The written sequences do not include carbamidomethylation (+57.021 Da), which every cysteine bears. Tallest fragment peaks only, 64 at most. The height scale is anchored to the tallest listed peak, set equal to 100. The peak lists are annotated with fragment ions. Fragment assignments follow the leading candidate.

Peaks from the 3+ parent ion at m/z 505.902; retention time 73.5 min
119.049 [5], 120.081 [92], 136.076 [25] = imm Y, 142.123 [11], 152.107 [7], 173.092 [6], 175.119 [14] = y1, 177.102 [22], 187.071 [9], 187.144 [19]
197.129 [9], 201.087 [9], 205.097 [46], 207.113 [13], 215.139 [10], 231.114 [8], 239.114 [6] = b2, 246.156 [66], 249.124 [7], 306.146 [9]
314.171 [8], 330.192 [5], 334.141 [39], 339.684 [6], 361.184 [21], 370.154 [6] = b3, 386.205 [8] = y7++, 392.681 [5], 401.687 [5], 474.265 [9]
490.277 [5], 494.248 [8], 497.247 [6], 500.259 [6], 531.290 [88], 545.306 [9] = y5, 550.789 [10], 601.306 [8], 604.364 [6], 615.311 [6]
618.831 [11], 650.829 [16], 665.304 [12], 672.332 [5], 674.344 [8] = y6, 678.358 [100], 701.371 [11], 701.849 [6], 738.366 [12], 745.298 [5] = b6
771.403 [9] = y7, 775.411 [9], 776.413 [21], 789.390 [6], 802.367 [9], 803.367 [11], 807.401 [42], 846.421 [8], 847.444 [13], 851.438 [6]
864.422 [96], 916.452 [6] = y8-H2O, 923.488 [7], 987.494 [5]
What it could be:
  THMPDYPEEGALR, very likely, 90%
PTMs: none; Formula: C65H98N18O22S; Calculated monoisotopic mass: 1514.6824 Da; Intensity explained: 9%; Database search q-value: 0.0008; From protein: Putative thiosulfate sulfurtransferase SseA (sseA, P9WHF7); Residues: 188-200; Precursor neutral mass: 1514.684 Da; Stretches of unproven order: T1-H2, P4-Y6, E9-L12
Probable second peptide in the scan: FGEFGLDAR (2+), giving b2 at 205.097; y2 at 246.156; b3 at 334.141; y3 at 361.184; y4 at 474.265; y5 at 531.290; y6 at 678.358; y7 at 807.401; y8 at 864.422

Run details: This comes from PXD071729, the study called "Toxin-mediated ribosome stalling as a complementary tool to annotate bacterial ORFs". The sample was taken from Mycobacterium tuberculosis H37Rv. Protein digestion was performed with trypsin. These spectra were measured on Orbitrap Eclipse.